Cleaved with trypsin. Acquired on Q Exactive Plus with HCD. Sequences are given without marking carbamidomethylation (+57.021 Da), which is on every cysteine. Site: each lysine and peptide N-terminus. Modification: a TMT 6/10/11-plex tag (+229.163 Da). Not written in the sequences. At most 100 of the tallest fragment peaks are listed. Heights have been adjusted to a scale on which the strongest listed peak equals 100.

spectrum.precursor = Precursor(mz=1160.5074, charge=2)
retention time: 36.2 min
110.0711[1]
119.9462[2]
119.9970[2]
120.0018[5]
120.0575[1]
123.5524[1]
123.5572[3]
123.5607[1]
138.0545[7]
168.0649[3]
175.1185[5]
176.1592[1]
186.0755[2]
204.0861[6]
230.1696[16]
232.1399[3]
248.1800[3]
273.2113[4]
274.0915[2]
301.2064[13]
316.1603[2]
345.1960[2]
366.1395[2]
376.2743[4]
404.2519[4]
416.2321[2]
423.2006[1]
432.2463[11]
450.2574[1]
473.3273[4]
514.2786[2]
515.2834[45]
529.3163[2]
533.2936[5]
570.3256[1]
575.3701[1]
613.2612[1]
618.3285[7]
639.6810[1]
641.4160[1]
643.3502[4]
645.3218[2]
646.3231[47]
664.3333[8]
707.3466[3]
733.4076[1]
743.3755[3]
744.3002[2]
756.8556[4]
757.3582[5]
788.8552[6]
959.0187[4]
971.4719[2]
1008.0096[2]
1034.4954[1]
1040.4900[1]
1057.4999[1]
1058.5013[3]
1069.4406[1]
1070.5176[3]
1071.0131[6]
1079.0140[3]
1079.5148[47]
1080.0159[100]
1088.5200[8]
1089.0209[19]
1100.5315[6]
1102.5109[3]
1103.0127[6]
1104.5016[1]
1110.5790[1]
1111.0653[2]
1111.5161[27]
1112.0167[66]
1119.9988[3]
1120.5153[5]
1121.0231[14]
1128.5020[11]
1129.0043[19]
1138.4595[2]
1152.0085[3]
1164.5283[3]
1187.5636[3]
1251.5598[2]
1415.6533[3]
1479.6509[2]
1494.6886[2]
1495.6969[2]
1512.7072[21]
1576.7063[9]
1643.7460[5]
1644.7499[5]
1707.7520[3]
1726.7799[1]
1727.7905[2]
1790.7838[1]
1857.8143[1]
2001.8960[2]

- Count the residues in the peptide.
  20 amino acid residues.

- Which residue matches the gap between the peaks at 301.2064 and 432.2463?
  gap=131.0399; residue=methionine (M); residue mass=131.0405

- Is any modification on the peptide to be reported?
  Yes, it is modified: phosphorylation on T3 and oxidation on M19.

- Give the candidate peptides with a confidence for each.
  AMT(+79.97)MPPMSPSSGEAGGVTM(+15.99)R (prob. 99%)

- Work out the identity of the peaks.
  175.1185 is y1 | 230.1696 is intact tag | 273.2113 is a1 | 301.2064 is b1 | 404.2519 is a2 | 423.2006 is y3 | 432.2463 is b2 | 515.2834 is b3-H3PO4 | 613.2612 is b3 | 643.3502 is y7-CH4SO | 646.3231 is b4-H3PO4 | 707.3466 is y7 | 743.3755 is b5-H3PO4 | 744.3002 is b4 | 756.8556 is y16-CH4SO 2+ | 757.3582 is y16-CH4SO 2+ 13C | 788.8552 is y16 2+ | 971.4719 is b7-H3PO4 | 1058.5013 is b8-H3PO4 | 1069.4406 is b7 | 1100.5315 is y12-CH4SO | 1111.5161 is precursor-H3PO4 2+ | 1112.0167 is precursor-H3PO4 2+ 13C | 1128.5020 is precursor-CH4SO 2+ | 1129.0043 is precursor-CH4SO 2+ 13C | 1138.4595 is b8-H2O | 1164.5283 is y12 | 1187.5636 is y13-CH4SO | 1251.5598 is y13 | 1415.6533 is y15-CH4SO | 1479.6509 is y15 | 1512.7072 is y16-CH4SO | 1576.7063 is y16 | 1643.7460 is b15-H3PO4 | 1644.7499 is b15-H3PO4 13C | 1707.7520 is y17 | 1790.7838 is y18-H3PO4

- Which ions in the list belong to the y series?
  y1, y3, y7, y12, y13, y15, y16 and y17.

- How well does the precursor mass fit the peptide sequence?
  The theoretical m/z is 1160.5059, which gives an error of +1.3 ppm.